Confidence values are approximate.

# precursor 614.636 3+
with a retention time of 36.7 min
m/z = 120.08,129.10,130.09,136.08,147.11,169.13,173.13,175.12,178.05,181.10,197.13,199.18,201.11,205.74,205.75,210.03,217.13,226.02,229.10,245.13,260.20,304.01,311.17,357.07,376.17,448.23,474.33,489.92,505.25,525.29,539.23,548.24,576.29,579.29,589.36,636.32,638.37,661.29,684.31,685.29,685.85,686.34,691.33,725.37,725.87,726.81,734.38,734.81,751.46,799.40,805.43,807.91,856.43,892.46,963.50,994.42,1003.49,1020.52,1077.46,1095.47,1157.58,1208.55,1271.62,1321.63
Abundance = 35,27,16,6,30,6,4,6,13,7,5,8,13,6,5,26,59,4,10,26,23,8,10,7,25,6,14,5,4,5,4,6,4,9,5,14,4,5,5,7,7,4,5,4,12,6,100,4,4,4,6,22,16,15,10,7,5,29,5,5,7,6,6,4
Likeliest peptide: unassigned
Observed mass: 1840.886 Da

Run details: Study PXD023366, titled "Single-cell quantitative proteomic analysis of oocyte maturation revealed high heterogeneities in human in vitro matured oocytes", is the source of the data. Sample: Homo sapiens. The sample: material: oocyte (single cell); time: germinal vesicle stage; treatment: none (immature). The proteins had been digested by trypsin. For these measurements the instrument was Q Exactive HF and fragmentation was done by HCD.